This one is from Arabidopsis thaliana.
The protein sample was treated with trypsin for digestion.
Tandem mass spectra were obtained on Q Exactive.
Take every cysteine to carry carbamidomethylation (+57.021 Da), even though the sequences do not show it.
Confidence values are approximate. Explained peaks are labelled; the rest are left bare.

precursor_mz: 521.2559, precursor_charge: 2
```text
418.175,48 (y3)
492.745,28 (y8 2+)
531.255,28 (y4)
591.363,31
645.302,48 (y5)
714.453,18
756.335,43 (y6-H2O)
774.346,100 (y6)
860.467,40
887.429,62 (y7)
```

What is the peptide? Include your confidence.
GPIENLFDH
Estimated probability: 0.99
Could also be: none found

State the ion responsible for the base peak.
Assignment for m/z 774.346: y6, i.e. the last 6 residues (ENLFDH), charge 1+.

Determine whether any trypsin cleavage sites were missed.
None were missed.

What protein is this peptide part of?
Chlorophyll a-b binding protein 2.4, chloroplastic (LHCB2.4, Q9XF87), residues 238 to 246 (shared; other genes: 6).

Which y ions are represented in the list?
y3, y4, y5, y6, y7 and y8.